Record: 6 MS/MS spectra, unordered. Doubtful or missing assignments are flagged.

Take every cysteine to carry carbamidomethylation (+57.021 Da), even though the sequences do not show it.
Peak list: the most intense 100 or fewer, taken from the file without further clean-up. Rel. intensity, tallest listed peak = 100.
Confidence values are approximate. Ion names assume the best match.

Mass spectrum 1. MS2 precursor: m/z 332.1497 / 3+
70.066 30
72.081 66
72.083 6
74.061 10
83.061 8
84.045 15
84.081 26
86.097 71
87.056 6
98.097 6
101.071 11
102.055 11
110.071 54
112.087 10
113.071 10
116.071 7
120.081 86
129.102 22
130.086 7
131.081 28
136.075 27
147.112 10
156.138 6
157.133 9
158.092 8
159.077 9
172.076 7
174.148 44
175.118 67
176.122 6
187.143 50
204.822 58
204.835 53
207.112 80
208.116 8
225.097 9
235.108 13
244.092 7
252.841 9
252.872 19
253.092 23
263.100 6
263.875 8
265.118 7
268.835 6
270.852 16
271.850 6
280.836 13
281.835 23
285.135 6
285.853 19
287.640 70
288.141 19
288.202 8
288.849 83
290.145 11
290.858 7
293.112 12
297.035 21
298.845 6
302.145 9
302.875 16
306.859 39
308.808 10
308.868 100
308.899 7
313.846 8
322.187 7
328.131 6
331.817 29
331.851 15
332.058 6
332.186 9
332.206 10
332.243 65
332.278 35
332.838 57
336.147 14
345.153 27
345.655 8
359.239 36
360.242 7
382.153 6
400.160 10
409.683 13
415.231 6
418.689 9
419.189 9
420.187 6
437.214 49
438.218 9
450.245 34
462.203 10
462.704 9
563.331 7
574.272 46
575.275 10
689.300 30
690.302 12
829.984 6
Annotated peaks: 175.118 y1 | 290.145 y2 | 437.214 y3 | 574.272 y4 | 287.640 y4²⁺ | 689.300 y5 | 345.153 y5²⁺ | 418.689 y6²⁺ | 462.203 y7²⁺ | 159.077 b2 | 158.092 y1-NH3 | 420.187 y3-NH3 | 336.147 y5-H2O²⁺ | 409.683 y6-H2O²⁺ | 131.081 a2 | 400.160 int FN[Deamidated]H | 110.071 imm. H | 112.087 imm. R-NH3 | 120.081 imm. F | 176.122 y1+i | 288.141 y4²⁺+i | 345.655 y5²⁺+i | 419.189 y6²⁺+i | 438.218 y3+i | 462.704 y7²⁺+i | 575.275 y4+i | 690.302 y5+i
Ranked matches:
- ASFN[Deamidated]HFDR: 99%

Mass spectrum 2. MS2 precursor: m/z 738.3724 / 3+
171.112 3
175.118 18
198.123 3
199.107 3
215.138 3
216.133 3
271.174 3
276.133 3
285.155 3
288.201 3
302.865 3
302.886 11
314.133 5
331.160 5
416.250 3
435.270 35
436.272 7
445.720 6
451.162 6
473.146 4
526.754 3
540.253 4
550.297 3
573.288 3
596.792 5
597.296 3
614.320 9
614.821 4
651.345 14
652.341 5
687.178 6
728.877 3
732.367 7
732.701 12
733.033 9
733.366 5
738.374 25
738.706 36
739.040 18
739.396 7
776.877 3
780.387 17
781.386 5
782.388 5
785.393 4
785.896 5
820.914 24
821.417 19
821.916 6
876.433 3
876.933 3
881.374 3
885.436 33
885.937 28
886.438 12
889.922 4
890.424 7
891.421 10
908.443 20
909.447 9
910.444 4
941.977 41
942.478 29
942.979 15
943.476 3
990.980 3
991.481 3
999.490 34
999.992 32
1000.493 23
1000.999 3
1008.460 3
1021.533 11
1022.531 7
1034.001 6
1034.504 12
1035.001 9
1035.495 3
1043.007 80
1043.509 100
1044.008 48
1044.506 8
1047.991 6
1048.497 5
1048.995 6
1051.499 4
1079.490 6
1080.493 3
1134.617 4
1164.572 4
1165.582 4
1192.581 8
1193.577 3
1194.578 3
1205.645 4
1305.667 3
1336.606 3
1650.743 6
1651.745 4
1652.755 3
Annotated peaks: 175.118 y1 | 288.201 y2 | 435.270 y3 | 550.297 y4 | 651.345 y5 | 780.387 y6 | 908.443 y7 | 1021.533 y8 | 1134.617 y9 | 1205.645 y10 | 785.393 y13²⁺ | 820.914 y14²⁺ | 885.436 y15²⁺ | 941.977 y16²⁺ | 999.490 y17²⁺ | 1043.007 y18²⁺ | 216.133 b2 | 331.160 b3 | 573.288 b5 | 1008.460 b9 | 1079.490 b10 | 540.253 b10²⁺ | 1192.581 b11 | 596.792 b11²⁺ | 1305.667 b12 | 889.922 b16²⁺ | 271.174 y2-NH3 | 891.421 y7-NH3 | 445.720 y7-H2O²⁺ | 776.877 y13-NH3²⁺ | 876.433 y15-H2O²⁺ | 990.980 y17-NH3²⁺ | 1034.001 y18-H2O²⁺ | 198.123 b2-H2O | 199.107 b2-NH3 | 314.133 b3-NH3 | 1051.499 a10 | 732.367 precursor-H2O³⁺ | 732.701 precursor-NH3³⁺ | 738.374 precursor³⁺ | 285.155 int ANV | 436.272 y3+i | 597.296 b11²⁺+i | 733.033 precursor-NH3³⁺+i | 733.366 precursor-NH3³⁺+2i | 738.706 precursor³⁺+i | 739.040 precursor³⁺+2i | 781.386 y6+i | 782.388 y6+2i | 785.896 y13²⁺+i | 821.417 y14²⁺+i | 821.916 y14²⁺+2i | 876.933 y15-H2O²⁺+i | 885.937 y15²⁺+i | 886.438 y15²⁺+2i | 890.424 b16²⁺+i | 909.447 y7+i | 910.444 y7+2i | 942.478 y16²⁺+i | 942.979 y16²⁺+2i | 943.476 y16²⁺+3i | 991.481 y17-NH3²⁺+i | 999.992 y17²⁺+i | 1000.493 y17²⁺+2i | 1000.999 y17²⁺+3i | 1022.531 y8+i | 1034.504 y18-H2O²⁺+i | 1035.001 y18-H2O²⁺+2i | 1035.495 y18-H2O²⁺+3i | 1043.509 y18²⁺+i | 1044.008 y18²⁺+2i | 1044.506 y18²⁺+3i | 1080.493 b10+i | 1193.577 b11+i | 1194.578 b11+2i
Ranked matches:
- KSDLEANVEALIQETDFLR with a sodium ion in place of a proton (+21.982 Da) (unlocalised): 90%

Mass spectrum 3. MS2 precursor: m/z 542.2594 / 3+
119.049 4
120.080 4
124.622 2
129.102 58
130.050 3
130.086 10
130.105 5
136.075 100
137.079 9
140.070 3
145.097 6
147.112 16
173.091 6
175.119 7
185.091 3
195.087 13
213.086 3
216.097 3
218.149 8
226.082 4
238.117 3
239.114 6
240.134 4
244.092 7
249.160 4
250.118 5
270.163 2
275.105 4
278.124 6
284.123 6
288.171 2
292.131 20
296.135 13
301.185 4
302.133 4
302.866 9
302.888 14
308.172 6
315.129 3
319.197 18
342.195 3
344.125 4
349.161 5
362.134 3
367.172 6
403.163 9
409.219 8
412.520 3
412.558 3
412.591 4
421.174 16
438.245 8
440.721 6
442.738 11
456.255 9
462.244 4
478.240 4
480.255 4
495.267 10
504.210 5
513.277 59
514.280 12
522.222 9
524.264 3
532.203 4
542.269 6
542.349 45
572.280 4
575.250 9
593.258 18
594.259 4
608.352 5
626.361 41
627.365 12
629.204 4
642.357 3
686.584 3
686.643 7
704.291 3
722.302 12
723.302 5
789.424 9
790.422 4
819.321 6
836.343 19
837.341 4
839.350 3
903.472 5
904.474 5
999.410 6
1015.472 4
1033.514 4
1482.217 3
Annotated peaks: 147.112 y1 | 218.149 y2 | 319.197 y3 | 456.255 y4 | 513.277 y5 | 626.361 y6 | 789.424 y7 | 903.472 y8 | 292.131 b2 | 421.174 b3 | 522.222 b4 | 593.258 b5 | 722.302 b6 | 836.343 b7 | 999.410 b8 | 129.102 y1-H2O | 130.086 y1-NH3 | 301.185 y3-H2O | 438.245 y4-H2O | 495.267 y5-H2O | 608.352 y6-H2O | 275.105 b2-NH3 | 403.163 b3-H2O | 504.210 b4-H2O | 575.250 b5-H2O | 704.291 b6-H2O | 819.321 b7-NH3 | 145.097 int TA-CO | 173.091 int TA | 195.087 int GH | 216.097 int EN-CO | 226.082 int EN-H2O | 239.114 int HT | 244.092 int EN | 278.124 int GHT-H2O | 284.123 int ETA-H2O | 296.135 int GHT | 302.133 int ETA | 308.172 int LGH | 315.129 int AEN | 367.172 int GHTA | 409.219 int LGHT | 136.075 imm. Y | 130.105 y1-H2O+i | 137.079 imm. Y+i | 514.280 y5+i | 594.259 b5+i | 627.365 y6+i | 723.302 b6+i | 790.422 y7+i | 837.341 b7+i | 904.474 y8+i
Ranked matches:
- M[Dioxidation]KETAENYLGHTAK: 90%

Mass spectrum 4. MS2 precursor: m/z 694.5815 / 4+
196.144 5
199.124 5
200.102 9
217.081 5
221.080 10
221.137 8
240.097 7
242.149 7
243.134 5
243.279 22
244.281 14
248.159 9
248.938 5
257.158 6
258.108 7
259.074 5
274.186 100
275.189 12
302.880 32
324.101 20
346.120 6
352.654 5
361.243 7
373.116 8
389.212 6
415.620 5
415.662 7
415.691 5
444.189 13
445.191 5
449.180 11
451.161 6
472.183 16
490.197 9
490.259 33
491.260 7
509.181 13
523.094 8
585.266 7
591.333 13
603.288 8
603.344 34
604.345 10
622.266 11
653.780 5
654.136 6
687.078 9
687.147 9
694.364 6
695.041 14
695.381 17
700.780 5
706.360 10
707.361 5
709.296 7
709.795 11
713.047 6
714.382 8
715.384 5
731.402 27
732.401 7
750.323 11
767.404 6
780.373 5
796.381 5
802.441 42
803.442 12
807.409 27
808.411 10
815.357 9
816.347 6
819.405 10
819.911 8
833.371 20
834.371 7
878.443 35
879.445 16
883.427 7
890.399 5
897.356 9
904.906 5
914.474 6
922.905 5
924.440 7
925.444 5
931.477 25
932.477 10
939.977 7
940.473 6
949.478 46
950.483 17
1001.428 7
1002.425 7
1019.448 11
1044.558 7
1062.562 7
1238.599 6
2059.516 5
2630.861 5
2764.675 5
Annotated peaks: 274.186 y2 | 389.212 y3 | 490.259 y4 | 603.344 y5 | 731.402 y6 | 802.441 y7 | 931.477 y8 | 1044.558 y9 | 819.405 y14²⁺ | 883.427 y15²⁺ | 939.977 y16²⁺ | 324.101 b2 | 509.181 b4 | 622.266 b5 | 750.323 b6 | 897.356 b7 | 257.158 y2-NH3 | 714.382 y6-NH3 | 275.189 y2+i | 491.260 y4+i | 604.345 y5+i | 715.384 y6-NH3+i | 732.401 y6+i | 803.442 y7+i | 819.911 y14²⁺+i | 932.477 y8+i | 940.473 y16²⁺+i
Ranked matches:
- YCGQLQM[Oxidation]IQEQISNLEAQITDVR with a sodium ion in place of a proton (+21.982 Da); the site is not settled: 90%

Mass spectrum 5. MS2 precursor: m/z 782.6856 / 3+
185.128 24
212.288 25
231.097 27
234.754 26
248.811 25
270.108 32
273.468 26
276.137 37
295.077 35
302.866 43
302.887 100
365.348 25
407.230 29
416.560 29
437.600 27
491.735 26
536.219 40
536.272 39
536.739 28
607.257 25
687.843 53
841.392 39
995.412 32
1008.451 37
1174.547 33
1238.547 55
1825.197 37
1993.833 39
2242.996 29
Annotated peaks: 407.230 y3 | 536.272 y4 | 1008.451 y8 | 1238.547 y10 | 295.077 b2 | 536.219 b4 | 607.257 b5 | 995.412 b9 | 276.137 y2-H2O | 1174.547 y10-CH4SO
Ranked matches:
- M[Dioxidation]MLQATGETITEDDIEELM[Oxidation]K: 25%
- MM[Dioxidation]LQATGETITEDDIEELM[Oxidation]K: 15%
- something else: 60%
These differ only in where the modification sits.

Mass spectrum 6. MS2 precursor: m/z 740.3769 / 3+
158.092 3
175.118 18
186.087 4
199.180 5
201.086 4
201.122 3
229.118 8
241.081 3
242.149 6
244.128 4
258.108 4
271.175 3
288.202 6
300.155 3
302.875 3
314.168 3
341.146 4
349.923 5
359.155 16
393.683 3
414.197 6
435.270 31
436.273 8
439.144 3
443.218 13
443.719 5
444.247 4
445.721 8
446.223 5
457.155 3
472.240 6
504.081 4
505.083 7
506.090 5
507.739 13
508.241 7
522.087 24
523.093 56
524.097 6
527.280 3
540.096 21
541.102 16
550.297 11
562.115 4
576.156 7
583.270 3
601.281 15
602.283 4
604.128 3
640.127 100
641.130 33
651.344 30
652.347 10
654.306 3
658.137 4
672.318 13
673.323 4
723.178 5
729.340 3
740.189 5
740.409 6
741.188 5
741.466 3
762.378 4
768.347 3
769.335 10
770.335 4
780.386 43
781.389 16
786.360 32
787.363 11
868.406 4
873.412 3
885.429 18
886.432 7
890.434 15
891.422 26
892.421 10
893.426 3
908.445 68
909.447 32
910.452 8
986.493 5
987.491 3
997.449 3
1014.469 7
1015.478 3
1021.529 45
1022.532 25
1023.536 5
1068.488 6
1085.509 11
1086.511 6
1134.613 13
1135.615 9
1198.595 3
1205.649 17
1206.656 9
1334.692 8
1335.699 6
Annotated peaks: 175.118 y1 | 288.202 y2 | 435.270 y3 | 550.297 y4 | 651.344 y5 | 780.386 y6 | 908.445 y7 | 1021.529 y8 | 1134.613 y9 | 1205.649 y10 | 1334.692 y11 | 244.128 b2 | 359.155 b3 | 472.240 b4 | 601.281 b5 | 672.318 b6 | 786.360 b7 | 393.683 b7²⁺ | 885.429 b8 | 443.218 b8²⁺ | 1014.469 b9 | 507.739 b9²⁺ | 1085.509 b10 | 1198.595 b11 | 158.092 y1-NH3 | 271.175 y2-NH3 | 762.378 y6-H2O | 890.434 y7-H2O | 891.422 y7-NH3 | 445.721 y7-H2O²⁺ | 341.146 b3-H2O | 583.270 b5-H2O | 654.306 b6-H2O | 768.347 b7-H2O | 769.335 b7-NH3 | 868.406 b8-NH3 | 997.449 b9-NH3 | 1068.488 b10-NH3 | 444.247 a4 | 186.087 int AN | 201.086 int EA | 201.122 int DL-CO | 229.118 int DL | 242.149 int IQ | 258.108 int QE | 300.155 int VEA | 314.168 int LEA | 414.197 int EANV | 436.273 y3+i | 443.719 b8²⁺+i | 446.223 y7-H2O²⁺+i | 508.241 b9²⁺+i | 602.283 b5+i | 652.347 y5+i | 673.323 b6+i | 770.335 b7-NH3+i | 781.389 y6+i | 787.363 b7+i | 886.432 b8+i | 892.421 y7-NH3+i | 893.426 y7-NH3+2i | 909.447 y7+i | 910.452 y7+2i | 1015.478 b9+i | 1022.532 y8+i | 1023.536 y8+2i | 1086.511 b10+i | 1135.615 y9+i | 1206.656 y10+i | 1335.699 y11+i
Ranked matches:
- [Formyl]-KSDLEANVEALIQETDFLR: 90%

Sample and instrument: Biological source: Mus musculus. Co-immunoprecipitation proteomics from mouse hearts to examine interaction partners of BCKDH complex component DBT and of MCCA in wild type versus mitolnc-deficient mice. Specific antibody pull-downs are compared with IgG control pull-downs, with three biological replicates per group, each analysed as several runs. Digestion was done with trypsin. The peptide ions were fragmented by HCD; the mass spectrometer was Q Exactive.